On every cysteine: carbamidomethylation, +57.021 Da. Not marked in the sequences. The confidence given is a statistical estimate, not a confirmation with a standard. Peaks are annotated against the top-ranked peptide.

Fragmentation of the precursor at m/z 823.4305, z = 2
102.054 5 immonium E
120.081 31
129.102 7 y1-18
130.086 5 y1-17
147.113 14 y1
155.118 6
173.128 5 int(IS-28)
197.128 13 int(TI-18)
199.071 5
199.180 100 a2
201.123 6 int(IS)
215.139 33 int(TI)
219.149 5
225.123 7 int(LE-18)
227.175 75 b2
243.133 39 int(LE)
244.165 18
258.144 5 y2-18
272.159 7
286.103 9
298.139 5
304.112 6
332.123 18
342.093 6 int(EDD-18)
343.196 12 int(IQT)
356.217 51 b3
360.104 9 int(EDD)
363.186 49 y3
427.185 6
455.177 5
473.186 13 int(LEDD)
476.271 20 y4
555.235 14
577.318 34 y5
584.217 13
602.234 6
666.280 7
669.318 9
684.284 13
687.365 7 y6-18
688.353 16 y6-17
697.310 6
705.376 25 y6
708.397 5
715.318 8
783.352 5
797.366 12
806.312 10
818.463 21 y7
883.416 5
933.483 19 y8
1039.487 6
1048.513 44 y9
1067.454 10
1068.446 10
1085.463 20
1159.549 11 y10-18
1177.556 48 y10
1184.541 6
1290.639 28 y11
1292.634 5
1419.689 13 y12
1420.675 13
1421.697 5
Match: ILELEDDIQTISEK
Est. probability: 99%
Formula: C71H120N16O28 | Calculated mass: 1644.8458 Da | Precursor mass error: +0.4 ppm | Explained intensity: 71% | Cleavages seen: 11 of 13 | Stretches of unproven order: S12-E13

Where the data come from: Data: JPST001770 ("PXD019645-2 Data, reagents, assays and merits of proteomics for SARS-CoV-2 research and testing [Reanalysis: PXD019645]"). Enzyme used for proteolysis: trypsin. Spectra were acquired on Orbitrap Fusion Lumos.